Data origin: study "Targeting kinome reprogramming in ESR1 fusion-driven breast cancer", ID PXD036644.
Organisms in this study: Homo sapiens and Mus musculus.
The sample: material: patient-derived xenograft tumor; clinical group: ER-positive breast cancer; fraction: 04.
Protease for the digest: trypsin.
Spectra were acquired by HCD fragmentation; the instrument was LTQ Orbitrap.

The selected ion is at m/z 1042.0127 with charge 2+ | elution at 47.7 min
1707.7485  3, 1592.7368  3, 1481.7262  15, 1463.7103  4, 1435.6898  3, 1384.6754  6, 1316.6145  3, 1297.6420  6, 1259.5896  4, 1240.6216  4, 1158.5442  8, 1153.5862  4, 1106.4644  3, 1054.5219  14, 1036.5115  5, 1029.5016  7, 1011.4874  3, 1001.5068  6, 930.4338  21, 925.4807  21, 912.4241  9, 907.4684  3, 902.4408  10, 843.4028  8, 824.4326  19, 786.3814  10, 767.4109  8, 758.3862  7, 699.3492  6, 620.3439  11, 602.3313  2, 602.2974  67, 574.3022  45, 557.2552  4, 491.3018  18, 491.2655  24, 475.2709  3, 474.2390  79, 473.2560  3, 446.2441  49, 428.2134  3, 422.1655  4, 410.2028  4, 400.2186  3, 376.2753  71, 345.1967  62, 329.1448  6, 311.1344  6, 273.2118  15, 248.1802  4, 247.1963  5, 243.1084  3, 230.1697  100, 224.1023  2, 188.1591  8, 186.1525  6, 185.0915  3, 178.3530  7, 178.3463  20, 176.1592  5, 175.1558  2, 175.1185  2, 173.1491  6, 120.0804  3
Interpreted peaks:
230.1697,intact tag
474.2390,b2
376.2753,y1
602.2974,b3
345.1967,b1
446.2441,a2
574.3022,a3
925.4807,y6
930.4338,b7
824.4326,y5
491.3018,y2
1481.7262,y12
1054.5219,y7
620.3439,y3
902.4408,a7
786.3814,b5
912.4241,b7-H2O
1158.5442,b9
843.4028,b6
767.4109,y4
1029.5016,b8
758.3862,a5
699.3492,b4
1297.6420,y10
329.1448,internal PSGS
1001.5068,a8
1384.6754,y11
1036.5115,y7-H2O
1153.5862,y8
1259.5896,b10
557.2552,internal PSGSVE
1240.6216,y9
1707.7485,b14
1316.6145,b11
1011.4874,b8-H2O
120.0804,imm. F
428.2134,internal PSGSV
185.0915,internal PS
1592.7368,b13
907.4684,y6-H2O
602.3313,y3-H2O
What it could be:
1) (tmt)-DEQPSGSVETGFEDK(tmt) 0.99
PTMs: a TMT 6/10/11-plex tag on the N-terminus and a TMT 6/10/11-plex tag on K15 | Theoretical neutral mass: 2082.0159 Da | Mass error: -2.4 ppm | Bonds covered: 14 of 14 | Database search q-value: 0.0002 | From protein: Poly(A) RNA polymerase, mitochondrial (MTPAP, Q9NVV4) | Species: Homo sapiens | Neutral mass: 2082.011 Da